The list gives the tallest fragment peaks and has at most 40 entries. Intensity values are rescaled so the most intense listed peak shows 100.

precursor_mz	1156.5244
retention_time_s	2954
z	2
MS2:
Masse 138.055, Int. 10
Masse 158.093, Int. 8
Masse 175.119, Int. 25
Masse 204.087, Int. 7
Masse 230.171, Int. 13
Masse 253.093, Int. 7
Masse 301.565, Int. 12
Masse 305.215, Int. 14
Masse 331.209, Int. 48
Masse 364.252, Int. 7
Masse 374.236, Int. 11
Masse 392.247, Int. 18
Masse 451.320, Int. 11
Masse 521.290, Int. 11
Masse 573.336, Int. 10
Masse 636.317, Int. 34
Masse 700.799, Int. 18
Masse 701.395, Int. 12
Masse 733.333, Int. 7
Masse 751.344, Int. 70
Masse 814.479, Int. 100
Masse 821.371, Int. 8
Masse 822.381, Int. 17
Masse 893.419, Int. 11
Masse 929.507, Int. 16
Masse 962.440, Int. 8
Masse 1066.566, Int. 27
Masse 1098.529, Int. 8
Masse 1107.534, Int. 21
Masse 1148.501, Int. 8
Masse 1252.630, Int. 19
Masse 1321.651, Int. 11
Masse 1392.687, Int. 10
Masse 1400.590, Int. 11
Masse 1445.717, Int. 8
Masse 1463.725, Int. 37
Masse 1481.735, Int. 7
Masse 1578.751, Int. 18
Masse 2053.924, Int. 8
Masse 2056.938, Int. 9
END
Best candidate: (+304.21)-SEDDAAS(+79.97)GEHDIQIEGVR
Confidence in the match: 99%
Theoretical neutral mass: 2311.0290 Da | Precursor error: +2.3 ppm | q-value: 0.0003 | Source protein: Synaptic vesicle 2-related protein (Svop, Q8BFT9) | Protein positions: 25-42 | Taxon: Mus musculus
Assigned peaks: 175.119 -> y(1), 331.209 -> y(3), 573.336 -> y(5), 701.395 -> y(6), 814.479 -> y(7), 929.507 -> y(8), 1066.566 -> y(9), 1252.630 -> y(11), 392.247 -> b(1), 521.290 -> b(2), 636.317 -> b(3), 751.344 -> b(4), 822.381 -> b(5), 893.419 -> b(6), 158.093 -> y(1)-NH3, 1321.651 -> y(12)-H3PO4, 1392.687 -> y(13)-H3PO4, 1463.725 -> y(14)-H3PO4, 1578.751 -> y(15)-H3PO4, 733.333 -> b(4)-H2O, 962.440 -> b(7)-H3PO4, 1148.501 -> b(9)-H3PO4, 1400.590 -> b(11)-H3PO4, 700.799 -> b(11)-H3PO4²⁺, 821.371 -> b(13)-H3PO4²⁺, 364.252 -> a(1), 1107.534 -> precursor-H3PO4²⁺, 253.093 -> internal HD, 305.215 -> tag ion

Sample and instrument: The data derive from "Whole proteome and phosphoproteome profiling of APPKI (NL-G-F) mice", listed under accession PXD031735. In terms of species, the sample is from Mus musculus. Conditions of this sample: material: brain. Digestion: trypsin. Instrument and fragmentation method: Q Exactive HF, HCD.